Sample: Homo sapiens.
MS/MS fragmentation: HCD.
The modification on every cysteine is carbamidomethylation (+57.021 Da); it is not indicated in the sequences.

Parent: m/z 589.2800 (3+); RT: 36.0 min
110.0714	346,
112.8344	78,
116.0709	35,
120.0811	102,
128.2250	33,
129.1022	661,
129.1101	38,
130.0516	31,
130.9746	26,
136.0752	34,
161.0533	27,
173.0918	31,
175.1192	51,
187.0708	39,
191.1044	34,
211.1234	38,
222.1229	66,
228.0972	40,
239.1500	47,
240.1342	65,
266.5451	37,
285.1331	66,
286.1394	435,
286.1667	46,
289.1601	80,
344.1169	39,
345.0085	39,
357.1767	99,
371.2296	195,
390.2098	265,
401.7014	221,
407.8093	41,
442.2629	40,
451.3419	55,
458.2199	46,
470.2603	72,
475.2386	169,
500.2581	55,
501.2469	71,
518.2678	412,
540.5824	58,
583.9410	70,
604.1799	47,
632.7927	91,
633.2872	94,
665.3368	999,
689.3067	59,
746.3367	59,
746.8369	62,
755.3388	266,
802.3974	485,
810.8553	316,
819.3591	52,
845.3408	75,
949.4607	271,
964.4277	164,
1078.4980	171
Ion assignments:
immonium H 110.0714
b2-H2O++ 120.0811
y1+ 175.1192
int GE 187.0708
b2-H2O+ 239.1500
b2-NH3+ 240.1342
int FH 285.1331
y3+ 289.1601
y4+ 390.2098
y7++ 401.7014
y8++ 475.2386
y5-H2O+ 500.2581
y5-NH3+ 501.2469
y5+ 518.2678
y11++ 632.7927
y6+ 665.3368
y14-H2O++ 746.3367
y14-NH3++ 746.8369
y14++ 755.3388
y7+ 802.3974
y15-NH3++ 810.8553
y15++ 819.3591
y8+ 949.4607
b9+ 964.4277
y9+ 1078.4980
Peptide: KQGSTGEEFHFQTGGR
Conf.: very high, 99%
PTMs: none
Elemental formula: C75H112N24O26
Theoretical neutral mass: 1764.8180 Da
Precursor mass error: +0.1 ppm
Precursor neutral mass: 1764.818 Da
Stretches of unproven order: G3-T5, G6-E7